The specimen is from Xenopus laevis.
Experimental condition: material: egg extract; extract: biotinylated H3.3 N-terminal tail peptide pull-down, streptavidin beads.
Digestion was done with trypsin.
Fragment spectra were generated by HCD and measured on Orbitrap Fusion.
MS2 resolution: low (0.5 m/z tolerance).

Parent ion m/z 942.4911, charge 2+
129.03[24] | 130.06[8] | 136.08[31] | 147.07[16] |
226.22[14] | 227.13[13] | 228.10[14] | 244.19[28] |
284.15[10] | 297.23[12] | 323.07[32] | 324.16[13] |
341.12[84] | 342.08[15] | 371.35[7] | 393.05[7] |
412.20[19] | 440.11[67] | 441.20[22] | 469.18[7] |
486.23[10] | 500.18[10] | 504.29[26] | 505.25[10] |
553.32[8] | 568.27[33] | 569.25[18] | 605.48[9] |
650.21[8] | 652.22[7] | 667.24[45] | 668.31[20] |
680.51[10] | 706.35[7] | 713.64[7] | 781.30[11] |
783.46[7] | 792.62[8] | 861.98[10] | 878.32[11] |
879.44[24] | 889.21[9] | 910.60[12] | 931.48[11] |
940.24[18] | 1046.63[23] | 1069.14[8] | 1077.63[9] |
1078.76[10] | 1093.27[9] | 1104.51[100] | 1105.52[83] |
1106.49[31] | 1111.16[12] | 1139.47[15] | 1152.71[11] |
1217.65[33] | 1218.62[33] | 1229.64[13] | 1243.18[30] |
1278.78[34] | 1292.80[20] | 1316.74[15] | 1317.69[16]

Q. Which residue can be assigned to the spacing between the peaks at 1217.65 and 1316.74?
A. The two peaks differ by 99.09; this matches valine (V), residue mass 99.07.

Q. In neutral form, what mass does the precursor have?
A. Mass (neutral) 1882.968 Da, computed as (m/z − 1.00728) × 2.

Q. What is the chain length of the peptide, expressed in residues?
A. Its length is 17 residues.

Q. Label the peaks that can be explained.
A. y1 at 147.07; y4 at 504.29; y5 at 605.48; y8 at 878.32; y10 at 1104.51; y11 at 1217.65; y12 at 1316.74; b3 at 341.12; b4 at 440.11; b5 at 568.27; b6 at 667.24; y1-H2O at 129.03; y4-H2O at 486.23; b3-H2O at 323.07; b6-NH3 at 650.21; a4 at 412.20; b4 M+1 at 441.20; y4 M+1 at 505.25; b6 M+1 at 668.31; y10 M+1 at 1105.52; y12 M+1 at 1317.69

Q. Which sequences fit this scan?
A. [-17.0265]-QTQVQVLPESGETPLFK
How sure: 99%